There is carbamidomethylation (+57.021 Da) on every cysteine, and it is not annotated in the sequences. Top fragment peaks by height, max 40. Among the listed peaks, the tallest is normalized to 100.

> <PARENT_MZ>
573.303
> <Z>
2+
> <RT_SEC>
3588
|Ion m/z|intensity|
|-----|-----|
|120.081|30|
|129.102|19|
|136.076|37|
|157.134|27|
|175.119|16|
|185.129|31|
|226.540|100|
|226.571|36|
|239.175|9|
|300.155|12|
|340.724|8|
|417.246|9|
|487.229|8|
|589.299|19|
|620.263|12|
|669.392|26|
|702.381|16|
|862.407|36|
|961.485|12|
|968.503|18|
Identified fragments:
- y1, 175.119
- y3, 417.246
- y5, 589.299
- y6, 702.381
- y7, 862.407
- y8, 961.485
- b2, 185.129
- a2, 157.134
ID: ALVCLGDIER (very strong, 99%)
Modified residues: only the fixed ones
Elemental formula: C48H84N14O16S
Calculated mass: 1144.5910 Da
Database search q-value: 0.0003
Observed mass: 1144.591 Da
Order taken from the database: A1-L2, G6-D7, I8-E9

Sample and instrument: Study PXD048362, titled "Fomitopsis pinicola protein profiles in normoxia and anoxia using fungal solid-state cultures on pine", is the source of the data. Sample: Fomitopsis pinicola. Cleavage enzyme: trypsin. Instrument: Orbitrap Exploris 480.